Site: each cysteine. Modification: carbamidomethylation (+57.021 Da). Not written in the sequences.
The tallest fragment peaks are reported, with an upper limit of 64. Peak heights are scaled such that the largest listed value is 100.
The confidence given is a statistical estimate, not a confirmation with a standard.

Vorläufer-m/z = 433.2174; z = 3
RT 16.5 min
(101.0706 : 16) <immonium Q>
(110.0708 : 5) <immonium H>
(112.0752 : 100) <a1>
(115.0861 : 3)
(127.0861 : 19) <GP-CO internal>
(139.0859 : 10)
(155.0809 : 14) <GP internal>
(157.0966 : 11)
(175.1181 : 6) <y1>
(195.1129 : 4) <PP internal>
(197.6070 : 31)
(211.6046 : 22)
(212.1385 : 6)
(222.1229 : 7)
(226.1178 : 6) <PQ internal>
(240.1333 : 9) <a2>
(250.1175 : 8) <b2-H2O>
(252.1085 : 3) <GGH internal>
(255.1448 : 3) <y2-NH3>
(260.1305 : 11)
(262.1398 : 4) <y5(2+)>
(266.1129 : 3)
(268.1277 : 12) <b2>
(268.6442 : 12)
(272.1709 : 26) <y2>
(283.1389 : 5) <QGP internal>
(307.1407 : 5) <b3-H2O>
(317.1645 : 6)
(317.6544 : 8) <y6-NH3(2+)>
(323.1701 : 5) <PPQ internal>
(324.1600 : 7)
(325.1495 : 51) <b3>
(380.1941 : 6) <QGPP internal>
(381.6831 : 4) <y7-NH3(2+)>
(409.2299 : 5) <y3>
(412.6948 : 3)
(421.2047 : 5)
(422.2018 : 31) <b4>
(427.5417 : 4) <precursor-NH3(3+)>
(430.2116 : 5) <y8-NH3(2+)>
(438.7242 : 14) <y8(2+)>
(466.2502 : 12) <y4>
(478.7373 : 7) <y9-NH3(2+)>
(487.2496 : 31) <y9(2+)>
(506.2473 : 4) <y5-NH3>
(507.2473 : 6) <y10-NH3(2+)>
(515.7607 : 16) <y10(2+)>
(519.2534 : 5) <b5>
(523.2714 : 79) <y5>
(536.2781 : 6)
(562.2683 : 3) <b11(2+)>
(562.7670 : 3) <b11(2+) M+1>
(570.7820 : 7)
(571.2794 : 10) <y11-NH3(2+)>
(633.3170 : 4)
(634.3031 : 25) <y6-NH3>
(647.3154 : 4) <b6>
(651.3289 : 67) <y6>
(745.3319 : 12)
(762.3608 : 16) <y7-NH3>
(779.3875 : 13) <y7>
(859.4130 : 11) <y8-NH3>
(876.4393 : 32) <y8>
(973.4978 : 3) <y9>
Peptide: [+42.0106]-PQGPPQQGGHPR [0.99]
Modified residues: acetylation on the N-terminus
Explained intensity: 81%
Protein: Salivary acidic proline-rich phosphoprotein 1/2 (PRH1, P02810)
Species: Homo sapiens
Order not fixed by the main ion series: P1-Q2

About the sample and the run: Sample from Homo sapiens. The protease used was trypsin. Fragmentation was done with HCD.